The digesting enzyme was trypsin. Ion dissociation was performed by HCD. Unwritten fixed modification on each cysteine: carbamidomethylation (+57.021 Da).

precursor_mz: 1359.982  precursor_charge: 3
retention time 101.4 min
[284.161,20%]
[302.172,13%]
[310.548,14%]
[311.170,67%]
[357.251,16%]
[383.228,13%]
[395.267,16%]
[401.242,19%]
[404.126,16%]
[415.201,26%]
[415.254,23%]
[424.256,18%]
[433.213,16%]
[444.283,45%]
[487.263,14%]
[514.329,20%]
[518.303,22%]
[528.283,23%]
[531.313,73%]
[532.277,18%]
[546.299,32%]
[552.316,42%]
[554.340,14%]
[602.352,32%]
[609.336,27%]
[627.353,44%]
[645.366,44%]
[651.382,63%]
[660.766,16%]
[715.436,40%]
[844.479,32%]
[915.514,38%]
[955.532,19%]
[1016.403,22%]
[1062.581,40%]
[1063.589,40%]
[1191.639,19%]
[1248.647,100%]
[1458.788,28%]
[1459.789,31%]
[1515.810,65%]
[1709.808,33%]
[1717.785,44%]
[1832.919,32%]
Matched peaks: 357.251 is y3 +LPK, 444.283 is y4 +S, 531.313 is y5 +S, 602.352 is y6 +A, 715.436 is y7 +L, 844.479 is y8 +E, 915.514 is y9 +A, 1062.581 is y10 +F, 1191.639 is y11 +E, 1248.647 is y12 +G, 1458.788 is y14 +PL, 1515.810 is y15 +G, 433.213 is b4, 546.299 is b5 +L, 645.366 is b6 +V, 955.532 is b9 +PNV, 415.201 is b4-18, 528.283 is b5-18, 627.353 is b6-18, 518.303 is a5, 284.161 is TSL-18 internal, 302.172 is TSL internal, 311.170 is VPN internal, 401.242 is TSLV internal, 404.126 is CNE internal, 424.256 is LVPN internal, 552.316 is PNVLQ internal, 651.382 is PNVLQV internal, 1063.589 is y10 13C, 1459.789 is y14 13C
Proposed sequence: LMTSLVPNVLQVCNETSDEDDSDGPLGEFAELASSLPK (prob. 90%)
Mods: only the fixed ones
Molecular formula: C173H277N43O66S2
Intensity explained: 78%
Backbone bonds with an ion: 16 of 37
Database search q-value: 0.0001
Order not shown by the fragments: L1-S4, P7-V9, L10-D23, P25-L26, L36-K38